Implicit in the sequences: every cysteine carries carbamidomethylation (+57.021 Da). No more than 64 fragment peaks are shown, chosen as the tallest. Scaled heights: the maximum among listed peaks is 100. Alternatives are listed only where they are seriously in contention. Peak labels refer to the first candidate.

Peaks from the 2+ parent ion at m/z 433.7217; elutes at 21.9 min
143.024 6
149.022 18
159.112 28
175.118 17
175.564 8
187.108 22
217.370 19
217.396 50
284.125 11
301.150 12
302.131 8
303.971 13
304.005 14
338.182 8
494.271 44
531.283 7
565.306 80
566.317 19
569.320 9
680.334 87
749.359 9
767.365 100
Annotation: [(175.118, "y1"), (338.182, "y2"), (494.271, "y4"), (565.306, "y5"), (680.334, "y6"), (767.365, "y7"), (187.108, "b2"), (302.131, "b3"), (749.359, "y7-H2O"), (284.125, "b3-H2O"), (159.112, "a2")]
Shortlist:
1) VSDAGVYR (0.99)
Molecular formula: C37H59N11O13
Error: -0.6 ppm
Explained intensity: 70%
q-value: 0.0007
Species: Danio rerio
Order not fixed by the main ion series: G5-V6

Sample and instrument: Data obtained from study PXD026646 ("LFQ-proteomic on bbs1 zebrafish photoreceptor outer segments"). Origin (species): Danio rerio. Sample details: material: photoreceptor outer segments (retina); genotype: wild type sibling; time: adult, 5 months; extract: sucrose gradient enriched outer segments. The peptides come from proteins digested with trypsin. Fragmentation by HCD; spectra measured on Q Exactive HF.